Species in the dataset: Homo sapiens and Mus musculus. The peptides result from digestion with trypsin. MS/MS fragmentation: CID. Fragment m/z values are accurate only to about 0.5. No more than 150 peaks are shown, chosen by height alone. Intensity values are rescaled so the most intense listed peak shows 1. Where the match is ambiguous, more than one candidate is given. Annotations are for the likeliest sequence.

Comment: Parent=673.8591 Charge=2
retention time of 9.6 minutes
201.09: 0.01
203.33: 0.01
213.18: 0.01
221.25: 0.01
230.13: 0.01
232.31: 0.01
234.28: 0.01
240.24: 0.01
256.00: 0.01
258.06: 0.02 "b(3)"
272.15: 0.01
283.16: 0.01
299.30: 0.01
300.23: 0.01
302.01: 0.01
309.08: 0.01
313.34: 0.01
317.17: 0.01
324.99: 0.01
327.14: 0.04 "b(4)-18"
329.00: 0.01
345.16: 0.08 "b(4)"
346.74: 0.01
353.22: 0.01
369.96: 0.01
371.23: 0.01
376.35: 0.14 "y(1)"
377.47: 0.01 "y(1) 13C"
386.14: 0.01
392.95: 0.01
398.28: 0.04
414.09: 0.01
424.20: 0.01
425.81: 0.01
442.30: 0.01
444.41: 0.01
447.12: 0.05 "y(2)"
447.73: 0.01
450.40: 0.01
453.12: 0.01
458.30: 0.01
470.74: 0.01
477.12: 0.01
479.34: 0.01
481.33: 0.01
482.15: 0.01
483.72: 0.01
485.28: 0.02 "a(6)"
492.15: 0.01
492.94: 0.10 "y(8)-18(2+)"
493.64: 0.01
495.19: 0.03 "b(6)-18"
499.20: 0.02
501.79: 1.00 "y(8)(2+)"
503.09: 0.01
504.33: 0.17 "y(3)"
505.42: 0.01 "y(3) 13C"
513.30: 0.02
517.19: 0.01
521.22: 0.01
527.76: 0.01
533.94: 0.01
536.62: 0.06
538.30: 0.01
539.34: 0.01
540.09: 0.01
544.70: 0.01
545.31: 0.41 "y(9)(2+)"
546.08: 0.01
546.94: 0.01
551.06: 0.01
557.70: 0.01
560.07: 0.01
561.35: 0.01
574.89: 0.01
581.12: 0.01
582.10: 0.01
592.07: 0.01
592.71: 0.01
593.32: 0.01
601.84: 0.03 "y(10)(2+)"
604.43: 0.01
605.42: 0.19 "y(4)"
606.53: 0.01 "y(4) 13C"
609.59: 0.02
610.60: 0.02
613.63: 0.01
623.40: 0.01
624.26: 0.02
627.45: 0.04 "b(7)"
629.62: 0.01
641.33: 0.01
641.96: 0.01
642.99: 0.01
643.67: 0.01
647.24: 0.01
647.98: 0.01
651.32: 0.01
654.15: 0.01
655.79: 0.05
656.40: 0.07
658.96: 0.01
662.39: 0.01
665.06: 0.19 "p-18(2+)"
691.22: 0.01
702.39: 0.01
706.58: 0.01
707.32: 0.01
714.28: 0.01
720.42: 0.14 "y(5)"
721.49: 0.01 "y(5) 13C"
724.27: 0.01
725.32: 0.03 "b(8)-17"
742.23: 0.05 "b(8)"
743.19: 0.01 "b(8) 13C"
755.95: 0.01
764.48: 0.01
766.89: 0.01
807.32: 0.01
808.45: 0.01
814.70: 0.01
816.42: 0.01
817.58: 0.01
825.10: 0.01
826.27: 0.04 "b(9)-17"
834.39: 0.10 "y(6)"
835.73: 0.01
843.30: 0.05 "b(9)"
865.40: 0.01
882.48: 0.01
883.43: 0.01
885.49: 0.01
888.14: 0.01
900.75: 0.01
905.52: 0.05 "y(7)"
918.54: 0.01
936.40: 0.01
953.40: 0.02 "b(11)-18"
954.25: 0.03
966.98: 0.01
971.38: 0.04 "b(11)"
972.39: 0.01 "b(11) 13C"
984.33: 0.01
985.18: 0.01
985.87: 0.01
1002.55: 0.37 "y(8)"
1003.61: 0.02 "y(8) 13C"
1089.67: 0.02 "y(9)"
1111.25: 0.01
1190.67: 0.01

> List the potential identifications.
SGLSPANDTGAK[TMT6plex]
Conf.: 99%

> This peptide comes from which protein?
Glycylpeptide N-tetradecanoyltransferase 1 (Nmt1, O70310, Mus musculus), residues 44 to 55.

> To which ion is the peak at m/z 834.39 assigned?
The peak at m/z 834.39 comes from y(6), that is, the last 6 residues (NDTGAK), charge 1+.

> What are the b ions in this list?
b3, b4, b7, b8, b9 and b11.